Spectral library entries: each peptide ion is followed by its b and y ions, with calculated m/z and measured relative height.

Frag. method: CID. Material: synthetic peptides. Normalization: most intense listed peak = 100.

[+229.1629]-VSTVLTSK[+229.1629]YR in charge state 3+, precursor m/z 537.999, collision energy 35
(175.119;5) <y1+>, (329.239;4) <b1+>,
(338.182;2) <y2+>, (391.740;2) <y4++>,
(416.271;2) <b2+>, (442.264;4) <y5++>,
(498.806;8) <y6++>, (517.318;100) <b3+>,
(548.340;2) <y7++>, (598.864;4) <y8++>,
(616.387;12) <b4+>, (637.908;17) <b8++>,
(642.380;18) <y9++>, (719.440;30) <b9++>,
(729.471;37) <b5+>, (782.472;2) <y4+>,
(830.518;1) <b6+>, (883.520;3) <y5+>,
(917.551;1) <b7+>, (996.604;1) <y6+>,
(1283.752;1) <y9+>

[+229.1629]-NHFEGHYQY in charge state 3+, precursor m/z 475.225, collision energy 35
(182.081;25) <y1+>, (241.140;20) <b2++>,
(310.140;10) <y2+>, (314.674;30) <b3++>,
(344.213;10) <b1+>, (379.195;25) <b4++>,
(476.235;5) <b6++>, (481.272;50) <b2+>,
(557.767;75) <b7++>, (621.796;100) <b8++>,
(667.283;10) <y5+>, (757.383;10) <b4+>,
(796.326;20) <y6+>, (814.405;15) <b5+>,
(943.394;5) <y7+>

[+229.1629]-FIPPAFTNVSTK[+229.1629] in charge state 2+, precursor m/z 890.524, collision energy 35
(376.276;5) <y1+>, (377.239;35) <b1+>,
(477.323;3) <y2+>, (490.323;51) <b2+>,
(564.355;8) <y3+>, (587.375;1) <b3+>,
(597.340;1) <y9++>, (645.866;50) <y10++>,
(663.424;3) <y4+>, (702.408;2) <y11++>,
(755.465;2) <b5+>, (777.467;4) <y5+>,
(878.514;4) <y6+>, (902.534;1) <b6+>,
(1025.583;4) <y7+>, (1096.620;3) <y8+>,
(1117.624;1) <b8+>, (1193.673;10) <y9+>,
(1216.693;2) <b9+>, (1290.725;100) <y10+>,
(1303.725;1) <b10+>, (1403.810;7) <y11+>,
(1404.772;5) <b11+>

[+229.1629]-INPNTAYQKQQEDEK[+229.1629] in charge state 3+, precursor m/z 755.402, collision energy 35
(343.254;14) <b1+>, (375.198;3) <y4++>,
(376.276;80) <y1+>, (439.227;2) <y5++>,
(457.297;41) <b2+>, (503.256;18) <y6++>,
(505.318;100) <y2+>, (554.350;5) <b3+>,
(567.304;28) <y7++>, (620.345;74) <y3+>,
(630.351;17) <b9++>, (631.333;13) <y8++>,
(668.393;20) <b4+>, (694.380;72) <b10++>,
(712.865;40) <y9++>, (748.383;3) <y10++>,
(749.388;12) <y4+>, (758.409;3) <b11++>,
(769.441;22) <b5+>, (798.907;2) <y11++>,
(822.931;21) <b12++>, (840.478;95) <b6+>,
(855.928;4) <y12++>, (877.446;81) <y5+>,
(880.444;59) <b13++>, (904.455;19) <y13++>,
(944.966;7) <b14++>, (961.476;23) <y14++>,
(1003.541;76) <b7+>, (1005.505;75) <y6+>,
(1131.600;87) <b8+>, (1133.600;36) <y7+>,
(1259.695;26) <b9+>, (1261.659;11) <y8+>,
(1387.753;1) <b10+>, (1424.722;3) <y9+>,
(1495.759;1) <y10+>

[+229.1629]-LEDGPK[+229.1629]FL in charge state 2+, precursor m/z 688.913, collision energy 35
(343.254;7) <b1+>, (472.297;10) <b2+>,
(549.832;9) <b6++>, (587.324;100) <b3+>,
(623.366;15) <b7++>, (636.428;1) <y3+>,
(644.345;5) <b4+>, (733.481;4) <y4+>,
(790.502;100) <y5+>, (905.529;9) <y6+>,
(1034.572;8) <y7+>

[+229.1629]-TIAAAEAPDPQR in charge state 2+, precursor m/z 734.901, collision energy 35
(303.178;2) <y2+>, (331.218;6) <b1+>,
(400.230;100) <y3+>, (444.302;8) <b2+>,
(515.257;12) <y4+>, (586.376;13) <b4+>,
(612.310;4) <y5+>, (657.413;14) <b5+>,
(683.347;18) <y6+>, (786.456;37) <b6+>,
(812.390;4) <y7+>, (857.493;35) <b7+>,
(883.427;6) <y8+>, (954.464;7) <y9+>,
(1025.501;11) <y10+>, (1069.573;89) <b9+>,
(1138.585;6) <y11+>, (1294.684;2) <b11+>

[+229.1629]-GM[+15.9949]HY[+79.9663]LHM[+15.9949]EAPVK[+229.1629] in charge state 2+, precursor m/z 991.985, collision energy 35
(376.276;18) <y1+>, (434.227;2) <b2+>,
(460.260;2) <y6++>, (475.344;3) <y2+>,
(571.286;4) <b3+>, (572.397;34) <y3+>,
(643.434;22) <y4+>, (706.291;2) <b9++>,
(754.817;5) <b10++>, (772.477;8) <y5+>,
(775.375;2) <y10++>, (804.351;3) <b11++>,
(814.316;5) <b4+>, (848.893;3) <y11++>,
(919.512;21) <y6+>, (927.400;100) <b5+>,
(1056.571;8) <y7+>, (1064.459;6) <b6+>,
(1169.655;5) <y8+>, (1211.494;3) <b7+>,
(1340.537;10) <b8+>, (1411.574;22) <b9+>,
(1412.685;10) <y9+>, (1549.744;2) <y10+>,
(1607.695;6) <b11+>, (1696.779;1) <y11+>

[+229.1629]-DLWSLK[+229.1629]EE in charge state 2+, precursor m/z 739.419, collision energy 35
(345.197;54) <b1+>, (458.281;34) <b2+>,
(601.371;68) <b6++>, (634.361;33) <y3+>,
(644.361;33) <b3+>, (665.892;100) <b7++>,
(747.445;13) <y4+>, (834.477;58) <y5+>,
(844.477;15) <b5+>, (1020.556;54) <y6+>,
(1133.640;36) <y7+>

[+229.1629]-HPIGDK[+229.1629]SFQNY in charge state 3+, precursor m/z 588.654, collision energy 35
(182.081;2) <y1+>, (289.187;4) <b3++>,
(296.124;9) <y2+>, (317.697;4) <b4++>,
(367.229;26) <b1+>, (375.211;9) <b5++>,
(424.183;7) <y3+>, (464.282;2) <b2+>,
(508.274;5) <y6++>, (553.840;26) <b6++>,
(571.251;12) <y4+>, (577.366;39) <b3+>,
(597.356;9) <b7++>, (658.283;2) <y5+>,
(670.890;70) <b8++>, (699.367;35) <y10++>,
(734.919;100) <b9++>, (749.414;5) <b5+>,
(791.941;12) <b10++>, (1015.541;2) <y6+>,
(1187.589;4) <y8+>

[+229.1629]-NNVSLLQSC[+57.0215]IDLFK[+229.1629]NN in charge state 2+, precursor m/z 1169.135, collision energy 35
(344.213;4) <b1+>, (458.256;21) <b2+>,
(557.324;36) <b3+>, (604.362;14) <y3+>,
(626.831;8) <y8++>, (644.357;32) <b4+>,
(734.377;14) <y10++>, (751.430;17) <y4+>,
(757.441;54) <b5+>, (847.461;56) <y12++>,
(864.514;64) <y5+>, (870.525;66) <b6+>,
(890.977;3) <y13++>, (940.511;1) <y14++>,
(979.541;22) <y6+>, (997.533;4) <y15++>,
(998.583;59) <b7+>, (1046.087;54) <b14++>,
(1085.615;25) <b8+>, (1092.625;12) <y7+>,
(1103.109;100) <b15++>, (1245.646;12) <b9+>,
(1252.656;14) <y8+>, (1339.688;32) <y9+>,
(1358.730;17) <b10+>, (1467.746;20) <y10+>,
(1473.757;84) <b11+>, (1580.830;23) <y11+>,
(1586.841;14) <b12+>, (1693.914;7) <y12+>,
(1733.909;13) <b13+>, (1780.947;19) <y13+>,
(1880.015;4) <y14+>, (1994.058;4) <y15+>

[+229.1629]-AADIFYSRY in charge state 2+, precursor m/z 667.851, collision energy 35
(301.207;7) <b1+>, (338.182;1) <y2+>,
(372.244;7) <b2+>, (425.214;3) <y3+>,
(487.271;100) <b3+>, (577.314;43) <b8++>,
(588.278;5) <y4+>, (600.355;16) <b4+>,
(735.346;8) <y5+>, (747.424;31) <b5+>,
(848.430;100) <y6+>, (910.487;17) <b6+>,
(963.457;9) <y7+>, (997.519;7) <b7+>,
(1034.494;13) <y8+>

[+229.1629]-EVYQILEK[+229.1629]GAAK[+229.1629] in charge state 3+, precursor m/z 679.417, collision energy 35
(359.213;45) <b1+>, (376.276;34) <y1+>,
(447.313;27) <y2+>, (458.281;30) <b2+>,
(466.818;84) <y5++>, (518.350;22) <y3+>,
(531.340;40) <y6++>, (575.371;79) <y4+>,
(587.882;62) <y7++>, (621.345;25) <b3+>,
(644.424;39) <y8++>, (708.453;19) <y9++>,
(731.440;100) <b8++>, (749.403;45) <b4+>,
(759.950;47) <b9++>, (789.985;96) <y10++>,
(795.469;56) <b10++>, (830.987;41) <b11++>,
(839.519;94) <y11++>, (862.487;46) <b5+>,
(932.629;30) <y5+>, (975.571;23) <b6+>,
(1061.672;12) <y6+>, (1104.614;33) <b7+>,
(1174.756;8) <y7+>, (1287.840;2) <y8+>,
(1461.872;1) <b8+>, (1589.930;1) <b10+>